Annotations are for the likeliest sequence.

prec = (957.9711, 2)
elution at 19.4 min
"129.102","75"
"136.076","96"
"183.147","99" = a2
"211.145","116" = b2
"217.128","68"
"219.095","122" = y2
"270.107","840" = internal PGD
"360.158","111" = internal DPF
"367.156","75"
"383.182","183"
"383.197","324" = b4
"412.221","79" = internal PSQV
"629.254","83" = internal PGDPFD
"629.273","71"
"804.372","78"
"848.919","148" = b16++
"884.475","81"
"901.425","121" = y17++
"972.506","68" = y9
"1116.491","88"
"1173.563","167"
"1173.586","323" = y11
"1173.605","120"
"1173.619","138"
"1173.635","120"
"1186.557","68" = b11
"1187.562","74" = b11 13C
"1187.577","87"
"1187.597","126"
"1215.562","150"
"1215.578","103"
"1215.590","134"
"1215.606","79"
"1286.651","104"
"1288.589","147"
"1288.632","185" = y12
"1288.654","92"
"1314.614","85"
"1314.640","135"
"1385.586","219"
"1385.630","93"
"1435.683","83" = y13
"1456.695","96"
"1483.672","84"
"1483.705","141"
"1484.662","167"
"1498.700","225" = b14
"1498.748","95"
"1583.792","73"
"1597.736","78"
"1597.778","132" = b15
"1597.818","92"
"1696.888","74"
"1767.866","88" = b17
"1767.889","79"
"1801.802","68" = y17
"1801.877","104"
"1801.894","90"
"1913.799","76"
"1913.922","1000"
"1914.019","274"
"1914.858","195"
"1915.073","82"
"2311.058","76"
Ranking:
1. LPGDPFDNSSRPSQVVAE | 99%
Theoretical neutral mass: 1913.9119 Da | Precursor error: +8.2 ppm | Intensity explained: 37% | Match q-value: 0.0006 | Protein: Elongation factor 2 (EEF2, P13639) | Protein positions: 820-837 | Taxon: Homo sapiens | Precursor neutral mass: 1913.928 Da

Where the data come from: Organism of origin: Homo sapiens. Experimental condition: run type: fraction series; strain: IHW09090; material: HLA-homozygous B lymphoblastoid cells; medium: RPMI with 15% fetal bovine serum and sodium pyruvate; extract: HLA-DQ-bound peptides (SPVL3 antibody affinity eluate); fraction: RP-HPLC fraction 22. The peptides under study were measured in the absence of a protease digestion step. Instrument of acquisition: TripleTOF 5600.